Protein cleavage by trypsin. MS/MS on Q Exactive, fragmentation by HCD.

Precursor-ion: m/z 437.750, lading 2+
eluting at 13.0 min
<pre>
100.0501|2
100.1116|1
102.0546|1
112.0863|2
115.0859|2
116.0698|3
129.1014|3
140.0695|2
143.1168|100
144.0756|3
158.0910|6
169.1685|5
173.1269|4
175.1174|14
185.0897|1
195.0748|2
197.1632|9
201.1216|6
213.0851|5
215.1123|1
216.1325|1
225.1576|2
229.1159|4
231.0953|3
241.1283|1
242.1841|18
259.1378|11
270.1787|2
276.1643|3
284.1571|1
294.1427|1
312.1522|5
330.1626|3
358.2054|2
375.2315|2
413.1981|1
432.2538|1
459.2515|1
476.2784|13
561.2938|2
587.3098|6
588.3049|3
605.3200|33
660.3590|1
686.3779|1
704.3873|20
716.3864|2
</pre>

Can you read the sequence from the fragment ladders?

The precursor sits at m/z 437.750 with charge 2+, so the neutral mass is 873.485 Da.

y series, read from the C-terminus, starting from water plus a proton (19.018):
y1 175.1174: +156.0996 = R
y2 276.1643: +101.0469 = T
y3 375.2315: +99.0672 = V
y4 476.2784: +101.0469 = T
y5 605.3200: +129.0416 = E
y6 704.3873: +99.0673 = V
MH+ exceeds the last y ion by 170.11, corresponding to L/I with the terminal +57.02

So the match is [+57.0215]-IVETVTR, and its mass works out to 873.492 Da. Note that the steps do not separate L from I.

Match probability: 0.90
Annotation:
E immonium: 102.0546
R-NH3 immonium: 112.0863
a1+: 143.1168
y1-NH3+: 158.0910
internal TV-CO: 173.1269
y1+: 175.1174
internal TV: 201.1216
internal ET-H2O: 213.0851
internal VE: 229.1159
internal ET: 231.0953
a2+: 242.1841
y2-NH3+: 259.1378
b2+: 270.1787
y2+: 276.1643
internal VET-H2O: 312.1522
internal VET: 330.1626
y3-NH3+: 358.2054
y3+: 375.2315
y4-NH3+: 459.2515
y4+: 476.2784
y5-H2O+: 587.3098
y5+: 605.3200
y6-H2O+: 686.3779
y6+: 704.3873